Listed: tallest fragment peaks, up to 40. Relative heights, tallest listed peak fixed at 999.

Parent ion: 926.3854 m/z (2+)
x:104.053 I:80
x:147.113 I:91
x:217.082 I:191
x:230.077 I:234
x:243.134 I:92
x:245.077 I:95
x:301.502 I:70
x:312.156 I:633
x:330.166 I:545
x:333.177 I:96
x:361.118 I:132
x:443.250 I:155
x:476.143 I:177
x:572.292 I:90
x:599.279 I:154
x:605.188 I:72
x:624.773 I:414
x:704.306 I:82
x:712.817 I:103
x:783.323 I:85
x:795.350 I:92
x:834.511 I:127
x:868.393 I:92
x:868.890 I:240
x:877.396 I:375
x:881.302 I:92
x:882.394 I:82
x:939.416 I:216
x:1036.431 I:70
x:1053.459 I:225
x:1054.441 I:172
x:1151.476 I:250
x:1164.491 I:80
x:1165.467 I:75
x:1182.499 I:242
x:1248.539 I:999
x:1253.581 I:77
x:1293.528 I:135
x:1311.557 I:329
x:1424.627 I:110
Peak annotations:
| m/z | ion |
|---|---|
| 147.113 | y(1) |
| 217.082 | b(2) |
| 243.134 | internal LE |
| 312.156 | b(3)-H2O |
| 330.166 | b(3) |
| 333.177 | y(3) |
| 443.250 | b(4) |
| 572.292 | b(5) |
| 599.279 | y(5) |
| 712.817 | y(13)-H3PO4++ |
| 783.323 | y(7)-H3PO4 |
| 877.396 | parent-H3PO4++ |
| 881.302 | y(7) |
| 882.394 | y(8)-H3PO4 |
| 939.416 | y(9)-H3PO4 |
| 1053.459 | y(10)-H3PO4 |
| 1182.499 | y(11)-H3PO4 |
| 1424.627 | y(13)-H3PO4 |
Rank 1: DTLLEENGVS[Phospho]DHEGEK
Assignment confidence: near certain, 98%
Calculated mass: 1850.7571 Da; Bond coverage: 8 of 15; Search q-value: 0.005; Protein's organism: Gallus gallus; Precursor neutral mass: 1850.756 Da

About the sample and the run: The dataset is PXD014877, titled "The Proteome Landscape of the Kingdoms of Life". Conditions of this sample: organism: Gallus gallus; fraction: high-pH fraction 7. Proteolysis: trypsin. Note that the data were acquired on Q Exactive with HCD fragmentation.